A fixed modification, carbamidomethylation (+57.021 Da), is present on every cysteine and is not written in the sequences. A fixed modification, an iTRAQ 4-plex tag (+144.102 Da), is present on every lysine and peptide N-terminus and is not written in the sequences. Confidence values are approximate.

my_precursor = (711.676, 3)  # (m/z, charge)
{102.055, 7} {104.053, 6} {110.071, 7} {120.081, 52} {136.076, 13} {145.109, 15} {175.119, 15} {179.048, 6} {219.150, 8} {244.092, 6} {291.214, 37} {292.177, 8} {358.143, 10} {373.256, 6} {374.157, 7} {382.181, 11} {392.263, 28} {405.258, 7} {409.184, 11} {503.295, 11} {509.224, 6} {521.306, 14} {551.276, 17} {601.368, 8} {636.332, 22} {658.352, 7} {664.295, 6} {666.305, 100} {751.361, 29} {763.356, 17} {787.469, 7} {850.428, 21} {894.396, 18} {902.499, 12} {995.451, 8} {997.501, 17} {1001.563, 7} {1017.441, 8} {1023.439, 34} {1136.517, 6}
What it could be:
1. FMQDPMEIFVDDETK	very high
Chemical formula: C89[13C]6H145N19[15N]2O30S2
Theoretical neutral mass: 2132.0050 Da
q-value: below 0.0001
Source protein: Spliceosome RNA helicase Ddx39b (Ddx39b, Q9Z1N5)
Location: 242-256
Protein's organism: Mus musculus
Observed mass: 2132.006 Da
Annotation: immonium E = 102.06 | immonium M = 104.05 | immonium F = 120.08 | whole tag = 145.11 | int QD = 244.09 | y1 = 291.21 | b1 = 292.18 | int PME = 358.14 | y2 = 392.26 | y3-H2O = 503.30 | y3 = 521.31 | b3 = 551.28 | y4 = 636.33 | b4 = 666.31 | y5 = 751.36 | b5 = 763.36 | y6 = 850.43 | b6 = 894.40 | a7 = 995.45 | y7 = 997.50 | b7 = 1023.44 | b8 = 1136.52

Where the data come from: The sample was sourced from Mus musculus. Conditions of this sample: material: sperm; itraq mix: Cmtm4 knockout and wild type. Protease: trypsin. The mass spectrometer was Q Exactive.